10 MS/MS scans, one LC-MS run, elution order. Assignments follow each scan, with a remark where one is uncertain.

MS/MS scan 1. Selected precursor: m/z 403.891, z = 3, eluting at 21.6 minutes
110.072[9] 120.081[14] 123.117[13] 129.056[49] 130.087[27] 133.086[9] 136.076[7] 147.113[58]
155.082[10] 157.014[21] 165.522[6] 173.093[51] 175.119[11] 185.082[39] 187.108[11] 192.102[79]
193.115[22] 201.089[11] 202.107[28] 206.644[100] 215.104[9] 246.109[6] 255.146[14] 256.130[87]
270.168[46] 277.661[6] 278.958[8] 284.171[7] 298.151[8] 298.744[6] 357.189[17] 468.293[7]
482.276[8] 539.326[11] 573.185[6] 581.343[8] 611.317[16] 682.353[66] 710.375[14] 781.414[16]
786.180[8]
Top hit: no reliable match
Neutral mass: 1208.651 Da

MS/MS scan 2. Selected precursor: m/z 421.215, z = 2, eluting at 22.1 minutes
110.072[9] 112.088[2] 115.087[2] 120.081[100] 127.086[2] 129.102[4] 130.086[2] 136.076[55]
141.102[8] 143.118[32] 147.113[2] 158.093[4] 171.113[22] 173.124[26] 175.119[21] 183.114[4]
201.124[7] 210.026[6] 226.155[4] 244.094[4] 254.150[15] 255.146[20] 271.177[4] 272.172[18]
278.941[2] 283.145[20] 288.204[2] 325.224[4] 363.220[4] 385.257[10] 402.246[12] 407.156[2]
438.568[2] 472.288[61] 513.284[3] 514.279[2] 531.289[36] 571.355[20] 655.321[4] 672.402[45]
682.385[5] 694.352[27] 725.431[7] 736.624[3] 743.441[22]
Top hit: unidentified
Neutral mass: 840.415 Da

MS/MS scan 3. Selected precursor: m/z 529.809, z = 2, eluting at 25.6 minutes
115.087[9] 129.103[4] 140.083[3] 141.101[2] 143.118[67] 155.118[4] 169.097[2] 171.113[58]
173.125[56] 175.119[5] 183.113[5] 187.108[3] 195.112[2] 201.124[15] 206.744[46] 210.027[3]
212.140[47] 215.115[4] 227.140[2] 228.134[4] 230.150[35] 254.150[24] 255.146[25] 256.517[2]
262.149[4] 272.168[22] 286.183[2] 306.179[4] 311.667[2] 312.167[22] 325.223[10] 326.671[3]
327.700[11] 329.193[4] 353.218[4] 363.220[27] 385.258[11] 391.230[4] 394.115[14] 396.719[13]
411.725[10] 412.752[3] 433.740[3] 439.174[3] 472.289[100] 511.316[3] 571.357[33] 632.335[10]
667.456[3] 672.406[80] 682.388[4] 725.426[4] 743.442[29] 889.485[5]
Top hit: not identified
Neutral mass: 1057.603 Da

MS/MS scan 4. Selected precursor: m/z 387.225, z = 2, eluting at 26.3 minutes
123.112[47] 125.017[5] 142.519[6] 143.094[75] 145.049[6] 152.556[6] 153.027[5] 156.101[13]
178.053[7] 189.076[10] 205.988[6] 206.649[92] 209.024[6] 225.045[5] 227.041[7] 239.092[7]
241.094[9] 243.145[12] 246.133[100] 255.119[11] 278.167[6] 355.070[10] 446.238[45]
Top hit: unknown
Neutral mass: 772.435 Da

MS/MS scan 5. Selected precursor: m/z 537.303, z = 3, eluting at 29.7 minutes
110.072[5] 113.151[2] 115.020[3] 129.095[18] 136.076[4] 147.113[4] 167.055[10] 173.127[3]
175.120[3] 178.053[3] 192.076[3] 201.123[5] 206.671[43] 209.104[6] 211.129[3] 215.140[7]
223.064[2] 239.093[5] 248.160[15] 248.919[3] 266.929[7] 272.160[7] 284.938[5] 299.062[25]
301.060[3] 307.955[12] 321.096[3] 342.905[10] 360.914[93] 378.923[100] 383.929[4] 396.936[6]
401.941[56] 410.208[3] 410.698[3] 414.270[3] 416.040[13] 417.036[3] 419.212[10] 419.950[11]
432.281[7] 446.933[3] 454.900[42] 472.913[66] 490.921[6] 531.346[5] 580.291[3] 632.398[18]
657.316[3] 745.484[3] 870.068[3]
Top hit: AHKENDGLITVALTK (confidence 90%)
Neutral mass: 1608.887 Da
Stretches of unproven order: A1-H2, K3-N5, D6-L8, A12-L13
Fragment ions:
110.072[5] [Imm-H] 113.151[2] [?] 115.020[3] [?] 129.095[18] [?] 136.076[4] [?] 147.113[4] [y1] 167.055[10] [?] 173.127[3] [?]
175.120[3] [?] 178.053[3] [?] 192.076[3] [?] 201.123[5] [?] 206.671[43] [?] 209.104[6] [b2] 211.129[3] [?] 215.140[7] [?]
223.064[2] [?] 239.093[5] [?] 248.160[15] [y2] 248.919[3] [?] 266.929[7] [?] 272.160[7] [?] 284.938[5] [?] 299.062[25] [?]
301.060[3] [?] 307.955[12] [?] 321.096[3] [?] 342.905[10] [?] 360.914[93] [?] 378.923[100] [?] 383.929[4] [?] 396.936[6] [?]
401.941[56] [?] 410.208[3] [?] 410.698[3] [?] 414.270[3] [y4-H2O] 416.040[13] [?] 417.036[3] [?] 419.212[10] [?] 419.950[11] [?]
432.281[7] [y4] 446.933[3] [?] 454.900[42] [?] 472.913[66] [?] 490.921[6] [?] 531.346[5] [y5] 580.291[3] [b5] 632.398[18] [y6]
657.316[3] [?] 745.484[3] [y7] 870.068[3] [?]

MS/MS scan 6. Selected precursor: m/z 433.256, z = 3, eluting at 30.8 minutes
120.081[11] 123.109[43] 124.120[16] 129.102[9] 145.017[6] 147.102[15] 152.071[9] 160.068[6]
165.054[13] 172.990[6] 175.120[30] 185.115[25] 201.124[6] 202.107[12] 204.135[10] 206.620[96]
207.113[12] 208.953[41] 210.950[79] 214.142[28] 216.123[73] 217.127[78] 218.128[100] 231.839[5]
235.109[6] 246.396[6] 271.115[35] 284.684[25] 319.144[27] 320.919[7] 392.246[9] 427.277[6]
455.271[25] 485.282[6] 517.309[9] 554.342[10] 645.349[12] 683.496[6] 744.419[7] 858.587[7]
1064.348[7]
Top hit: ARNIVVEEIVR (confidence 45%)
Neutral mass: 1296.746 Da
Fragment ions:
120.081[11] [?] 123.109[43] [?] 124.120[16] [?] 129.102[9] [?] 145.017[6] [?] 147.102[15] [?] 152.071[9] [?] 160.068[6] [?]
165.054[13] [?] 172.990[6] [?] 175.120[30] [y1] 185.115[25] [?] 201.124[6] [?] 202.107[12] [?] 204.135[10] [?] 206.620[96] [?]
207.113[12] [?] 208.953[41] [?] 210.950[79] [?] 214.142[28] [?] 216.123[73] [?] 217.127[78] [?] 218.128[100] [?] 231.839[5] [?]
235.109[6] [?] 246.396[6] [?] 271.115[35] [?] 284.684[25] [?] 319.144[27] [?] 320.919[7] [?] 392.246[9] [?] 427.277[6] [a4]
455.271[25] [b4] 485.282[6] [?] 517.309[9] [?] 554.342[10] [b5] 645.349[12] [y5] 683.496[6] [?] 744.419[7] [y6] 858.587[7] [?]
1064.348[7] [?]

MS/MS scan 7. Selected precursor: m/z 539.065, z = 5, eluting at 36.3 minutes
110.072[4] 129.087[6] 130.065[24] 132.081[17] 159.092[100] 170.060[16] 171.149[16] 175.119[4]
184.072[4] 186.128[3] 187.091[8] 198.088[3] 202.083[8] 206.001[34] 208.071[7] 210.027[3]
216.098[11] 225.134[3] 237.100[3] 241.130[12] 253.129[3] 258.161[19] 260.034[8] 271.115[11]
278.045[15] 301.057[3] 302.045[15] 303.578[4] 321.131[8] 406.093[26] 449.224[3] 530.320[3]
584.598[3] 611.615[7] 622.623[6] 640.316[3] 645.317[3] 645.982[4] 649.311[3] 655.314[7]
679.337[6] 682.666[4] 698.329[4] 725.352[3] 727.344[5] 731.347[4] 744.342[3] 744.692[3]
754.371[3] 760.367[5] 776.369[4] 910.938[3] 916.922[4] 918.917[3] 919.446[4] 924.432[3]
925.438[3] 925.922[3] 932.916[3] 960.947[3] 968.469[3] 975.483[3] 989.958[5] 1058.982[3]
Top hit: unknown
Neutral mass: 2690.289 Da

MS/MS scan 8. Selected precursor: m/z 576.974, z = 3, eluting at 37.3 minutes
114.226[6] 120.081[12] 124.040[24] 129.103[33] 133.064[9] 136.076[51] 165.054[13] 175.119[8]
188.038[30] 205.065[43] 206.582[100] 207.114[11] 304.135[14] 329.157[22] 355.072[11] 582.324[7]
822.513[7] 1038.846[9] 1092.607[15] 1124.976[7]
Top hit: GM[+15.9949]VVYAGVDYEKILR (confidence 90%)
Neutral mass: 1727.900 Da
Stretches of unproven order: G1-M2, V4-Y5, G7-L14
Fragment ions:
114.226[6] [?] 120.081[12] [?] 124.040[24] [?] 129.103[33] [?] 133.064[9] [?] 136.076[51] [Imm-Y] 165.054[13] [?] 175.119[8] [y1]
188.038[30] [?] 205.065[43] [b2] 206.582[100] [?] 207.114[11] [?] 304.135[14] [b3] 329.157[22] [?] 355.072[11] [?] 582.324[7] [y10++]
822.513[7] [?] 1038.846[9] [?] 1092.607[15] [y9] 1124.976[7] [?]

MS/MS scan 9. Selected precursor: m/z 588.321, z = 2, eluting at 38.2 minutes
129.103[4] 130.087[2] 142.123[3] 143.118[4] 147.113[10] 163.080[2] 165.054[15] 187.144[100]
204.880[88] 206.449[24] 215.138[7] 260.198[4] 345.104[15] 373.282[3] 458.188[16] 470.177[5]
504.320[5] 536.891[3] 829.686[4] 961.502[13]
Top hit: unknown
Neutral mass: 1174.627 Da

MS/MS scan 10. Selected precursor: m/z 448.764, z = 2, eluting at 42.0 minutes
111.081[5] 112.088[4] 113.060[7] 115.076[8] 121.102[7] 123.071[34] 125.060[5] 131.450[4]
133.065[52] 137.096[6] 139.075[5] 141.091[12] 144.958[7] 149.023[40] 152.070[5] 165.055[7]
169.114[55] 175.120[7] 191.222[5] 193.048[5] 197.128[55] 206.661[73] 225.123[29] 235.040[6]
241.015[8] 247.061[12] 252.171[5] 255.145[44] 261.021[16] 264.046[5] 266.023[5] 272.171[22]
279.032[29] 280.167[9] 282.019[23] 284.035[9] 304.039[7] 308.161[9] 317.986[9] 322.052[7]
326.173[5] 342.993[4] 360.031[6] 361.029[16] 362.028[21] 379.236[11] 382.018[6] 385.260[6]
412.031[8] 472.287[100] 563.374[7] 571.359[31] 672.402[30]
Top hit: unassigned
Neutral mass: 895.513 Da

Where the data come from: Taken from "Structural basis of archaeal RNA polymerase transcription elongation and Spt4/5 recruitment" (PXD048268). Sample species: Pyrococcus furiosus. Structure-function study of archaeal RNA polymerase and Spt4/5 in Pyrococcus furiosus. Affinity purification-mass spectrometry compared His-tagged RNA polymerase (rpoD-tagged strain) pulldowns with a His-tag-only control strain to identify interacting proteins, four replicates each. Protease used: trypsin. Acquisition was done on Q Exactive HF.